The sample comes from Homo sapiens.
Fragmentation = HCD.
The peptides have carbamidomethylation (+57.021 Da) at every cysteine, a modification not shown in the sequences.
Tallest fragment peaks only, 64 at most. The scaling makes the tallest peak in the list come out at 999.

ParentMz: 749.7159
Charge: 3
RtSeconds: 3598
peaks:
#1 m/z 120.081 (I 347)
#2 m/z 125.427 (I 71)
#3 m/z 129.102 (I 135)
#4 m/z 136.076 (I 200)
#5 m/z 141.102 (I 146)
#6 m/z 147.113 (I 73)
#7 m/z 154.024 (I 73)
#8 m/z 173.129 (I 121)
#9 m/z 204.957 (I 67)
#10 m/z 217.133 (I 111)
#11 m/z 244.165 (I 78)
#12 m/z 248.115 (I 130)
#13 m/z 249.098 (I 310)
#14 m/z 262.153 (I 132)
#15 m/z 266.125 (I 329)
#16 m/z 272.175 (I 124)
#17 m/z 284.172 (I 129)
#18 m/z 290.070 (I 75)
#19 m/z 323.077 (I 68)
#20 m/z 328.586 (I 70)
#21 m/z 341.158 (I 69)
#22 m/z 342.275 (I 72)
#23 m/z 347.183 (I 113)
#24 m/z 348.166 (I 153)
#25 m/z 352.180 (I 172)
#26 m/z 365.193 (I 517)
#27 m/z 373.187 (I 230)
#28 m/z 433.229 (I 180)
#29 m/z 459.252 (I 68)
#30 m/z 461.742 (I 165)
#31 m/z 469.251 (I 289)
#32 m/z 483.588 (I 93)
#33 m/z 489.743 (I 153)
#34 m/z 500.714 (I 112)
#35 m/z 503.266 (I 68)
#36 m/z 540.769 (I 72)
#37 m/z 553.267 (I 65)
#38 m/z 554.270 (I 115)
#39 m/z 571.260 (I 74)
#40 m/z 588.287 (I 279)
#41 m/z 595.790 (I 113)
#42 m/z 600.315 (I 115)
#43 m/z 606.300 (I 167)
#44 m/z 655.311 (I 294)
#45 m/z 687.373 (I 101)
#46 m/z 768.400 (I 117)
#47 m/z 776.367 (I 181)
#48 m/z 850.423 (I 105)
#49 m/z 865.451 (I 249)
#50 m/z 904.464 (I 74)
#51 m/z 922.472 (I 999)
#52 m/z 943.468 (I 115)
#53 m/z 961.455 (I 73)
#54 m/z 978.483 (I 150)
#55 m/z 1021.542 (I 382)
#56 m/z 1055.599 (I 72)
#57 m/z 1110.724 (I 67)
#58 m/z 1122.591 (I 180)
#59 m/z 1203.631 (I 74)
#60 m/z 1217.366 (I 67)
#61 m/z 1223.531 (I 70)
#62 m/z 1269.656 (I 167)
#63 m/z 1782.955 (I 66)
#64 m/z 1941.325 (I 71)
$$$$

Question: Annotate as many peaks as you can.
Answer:
147.113  y1 +K
284.172  y2 +H
469.251  y5 +GGA
655.311  y7 +GE
768.400  y8 +L
865.451  y9 +P
433.229  y9^2+
922.472  y10 +G
461.742  y10^2+
1021.542  y11 +V
1122.591  y12 +T
1269.656  y13 +F
266.125  b2 +QH
365.193  b3 +V
606.300  b6 +PGS
352.180  b7^2+ +P
850.423  b8 +F
978.483  b9 +Q
489.743  b9^2+
129.102  y1-H2O
904.464  y10-H2O
248.115  b2-H2O
249.098  b2-NH3
347.183  b3-H2O
348.166  b3-NH3
588.287  b6-H2O
961.455  b9-NH3
554.270  b10-H2O^2+
373.187  internal PFQ
120.081  F immonium

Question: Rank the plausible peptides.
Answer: QHVPGSPFQFTVGPLGEGGAHK (0.99)

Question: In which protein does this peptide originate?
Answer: Filamin-A (FLNA, P21333), residues 2219 to 2240; the same sequence is also encoded elsewhere (other genes: 1).